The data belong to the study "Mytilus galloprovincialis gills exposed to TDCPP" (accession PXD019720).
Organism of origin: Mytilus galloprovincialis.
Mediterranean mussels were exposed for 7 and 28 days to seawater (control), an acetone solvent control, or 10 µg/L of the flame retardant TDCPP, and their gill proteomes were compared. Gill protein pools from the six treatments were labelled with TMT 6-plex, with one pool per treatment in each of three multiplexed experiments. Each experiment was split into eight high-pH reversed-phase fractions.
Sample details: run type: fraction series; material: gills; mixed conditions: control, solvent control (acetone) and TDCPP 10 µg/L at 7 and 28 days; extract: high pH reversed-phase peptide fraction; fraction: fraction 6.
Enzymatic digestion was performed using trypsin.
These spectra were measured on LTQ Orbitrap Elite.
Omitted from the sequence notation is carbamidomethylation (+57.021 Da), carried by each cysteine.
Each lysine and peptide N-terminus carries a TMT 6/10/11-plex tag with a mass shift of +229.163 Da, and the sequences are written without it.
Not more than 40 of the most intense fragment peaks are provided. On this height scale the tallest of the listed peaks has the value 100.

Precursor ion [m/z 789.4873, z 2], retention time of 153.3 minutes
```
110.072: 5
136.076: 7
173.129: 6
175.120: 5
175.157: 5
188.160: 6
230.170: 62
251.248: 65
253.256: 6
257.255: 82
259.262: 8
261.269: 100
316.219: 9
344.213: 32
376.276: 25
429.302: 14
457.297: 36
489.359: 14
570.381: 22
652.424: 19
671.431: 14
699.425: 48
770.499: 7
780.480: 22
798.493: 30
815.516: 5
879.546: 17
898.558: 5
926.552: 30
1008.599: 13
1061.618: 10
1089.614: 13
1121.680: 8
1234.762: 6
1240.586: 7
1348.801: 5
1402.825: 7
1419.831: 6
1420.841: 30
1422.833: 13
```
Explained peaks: 136.08 Y immonium | 230.17 intact tag | 316.22 a1 | 344.21 b1 | 376.28 y1 | 429.30 a2 | 457.30 b2 | 489.36 y2 | 570.38 b3 | 652.42 y3 | 671.43 a4 | 699.43 b4 | 770.50 a5 | 780.48 y4 | 798.49 b5 | 879.55 y5 | 898.56 a6 | 926.55 b6 | 1008.60 y6 | 1061.62 a7 | 1089.61 b7 | 1121.68 y7 | 1234.76 y8
Sequence: NLLEVQYLK (99%)
Calculated mass: 1576.9594 Da
Precursor mass error: +0.4 ppm
Explained intensity: 56%
Bonds covered: 8 of 8
Protein: Vacuolar protein sorting-associated protein 13A/C (MGAL_10B070249, A0A8B6GML2)
Residues: 956-964
Order taken from the database: none